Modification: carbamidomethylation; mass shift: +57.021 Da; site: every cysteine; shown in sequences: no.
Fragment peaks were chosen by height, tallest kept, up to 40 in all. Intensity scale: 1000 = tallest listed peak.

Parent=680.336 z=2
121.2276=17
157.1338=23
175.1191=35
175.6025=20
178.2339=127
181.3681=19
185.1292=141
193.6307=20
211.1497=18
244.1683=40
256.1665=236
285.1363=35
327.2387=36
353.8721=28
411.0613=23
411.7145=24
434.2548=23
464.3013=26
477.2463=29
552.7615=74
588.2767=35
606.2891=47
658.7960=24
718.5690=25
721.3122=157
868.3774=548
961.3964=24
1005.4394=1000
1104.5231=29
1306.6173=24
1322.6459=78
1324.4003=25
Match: LAAVHFDENTSR (0.99)
Modifications: none | Formula: C58H90N18O20 | Calculated mass: 1358.6579 Da | Intensity explained: 79% | Backbone bonds with an ion: 8 of 11 | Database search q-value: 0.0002 | Protein: Neuroguidin (LOC113493464, A0A7E5VG46) | Protein's organism: Trichoplusia ni | Order taken from the database: L1-A2, N9-S11
Assigned peaks: a2 (157.13); y1 (175.12); b2 (185.13); b3 (256.17); internal-HF (285.14); y4 (477.25); y9++ (552.76); y10++ (588.28); y5 (606.29); y6 (721.31); y7 (868.38); y8 (1005.44); y9 (1104.52)

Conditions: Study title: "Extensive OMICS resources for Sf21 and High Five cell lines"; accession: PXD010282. Species listed for the study: Spodoptera frugiperda and Trichoplusia ni. The digesting enzyme was trypsin. Fragments with a clear isotope pattern were recalculated as singly charged ions.